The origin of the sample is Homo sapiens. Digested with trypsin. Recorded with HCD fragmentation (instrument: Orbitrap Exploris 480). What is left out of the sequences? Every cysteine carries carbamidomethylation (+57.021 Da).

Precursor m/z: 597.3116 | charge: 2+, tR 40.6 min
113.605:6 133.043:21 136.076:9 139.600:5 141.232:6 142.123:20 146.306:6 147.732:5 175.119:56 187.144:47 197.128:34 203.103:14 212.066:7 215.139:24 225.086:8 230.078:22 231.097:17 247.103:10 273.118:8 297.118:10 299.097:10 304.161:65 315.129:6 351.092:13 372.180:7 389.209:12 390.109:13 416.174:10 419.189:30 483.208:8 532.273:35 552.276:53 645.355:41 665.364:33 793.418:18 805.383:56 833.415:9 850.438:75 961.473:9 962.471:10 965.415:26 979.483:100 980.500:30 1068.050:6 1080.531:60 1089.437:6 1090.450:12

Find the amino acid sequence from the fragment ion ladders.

The uncharged mass of the precursor at m/z 597.3116 (2+) is 1192.609 Da.

y series, C-terminal end first, starting from the mass of water plus a proton (19.018):
y1 175.119: +156.101 = R
y3 389.209: +214.090 = a gap that may be D + V (this step gives no order)
y4 552.276: +163.067 = Y
y5 665.364: +113.088 = L/I
y6 793.418: +128.054 = Q
y7 850.438: +57.020 = G
y8 979.483: +129.045 = E
y9 1080.531: +101.048 = T
The whole peptide (MH+) lies 113.08 above the last y ion, matching L/I

Putting the steps together: LTEGQLY<214.090>R. This is not a full sequence. Mass does not tell L from I, so L stands for either.

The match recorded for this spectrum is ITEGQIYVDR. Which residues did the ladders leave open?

- VD: calculated 214.095, observed 214.090
The peptide's calculated mass is 1192.609 Da.

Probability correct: 99%
Peaks accounted for:
* 979.483 = y8
* 850.438 = y7
* 1080.531 = y9
* 175.119 = y1
* 552.276 = y4
* 187.144 = a2
* 197.128 = b2-H2O
* 665.364 = y5
* 215.139 = b2
* 793.418 = y6
* 231.097 = int TE
* 203.103 = int TE-CO
* 389.209 = y3
* 297.118 = int EGQ-H2O
* 962.471 = y8-H2O M+1
* 416.174 = int TEGQ
* 136.076 = imm(Y)
* 961.473 = y8-H2O
* 833.415 = y7-NH3
* 273.118 = y2-NH3
* 315.129 = int EGQ